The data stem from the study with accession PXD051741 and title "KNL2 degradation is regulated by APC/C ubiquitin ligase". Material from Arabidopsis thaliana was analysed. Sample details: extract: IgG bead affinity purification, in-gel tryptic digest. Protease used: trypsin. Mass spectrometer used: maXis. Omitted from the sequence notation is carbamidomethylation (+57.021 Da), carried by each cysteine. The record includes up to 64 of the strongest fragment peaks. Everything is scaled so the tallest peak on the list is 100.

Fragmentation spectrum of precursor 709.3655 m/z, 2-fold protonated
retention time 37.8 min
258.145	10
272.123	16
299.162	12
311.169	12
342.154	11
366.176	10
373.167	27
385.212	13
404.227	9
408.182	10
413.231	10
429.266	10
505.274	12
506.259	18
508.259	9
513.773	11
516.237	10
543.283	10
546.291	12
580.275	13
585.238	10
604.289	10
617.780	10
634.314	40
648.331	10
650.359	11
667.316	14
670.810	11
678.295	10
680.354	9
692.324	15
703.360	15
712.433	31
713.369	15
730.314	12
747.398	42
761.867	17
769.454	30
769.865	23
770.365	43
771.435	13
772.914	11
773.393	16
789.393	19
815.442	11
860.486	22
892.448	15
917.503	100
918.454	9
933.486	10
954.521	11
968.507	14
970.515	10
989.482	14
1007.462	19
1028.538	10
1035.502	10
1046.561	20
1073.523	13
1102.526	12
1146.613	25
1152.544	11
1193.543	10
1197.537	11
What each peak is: 917.503 (y8), 747.398 (y6), 634.314 (y5), 373.167 (b4), 1146.613 (y10), 860.486 (y7), 272.123 (b3), 505.274 (y4), 1028.538 (y9-NH3), 404.227 (y3)
Proposed peptide: GDVTQGLLETTQR [almost certain]
Mods: none
Molecular formula: C58H100N18O23
Calculated mass: 1416.7209 Da
Error: -3.1 ppm
Share of listed intensity explained: 29%
Bond coverage: 8 of 12
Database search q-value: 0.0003
Precursor neutral mass: 1416.716 Da
Order not fixed by the main ion series: G1-V3, T11-R13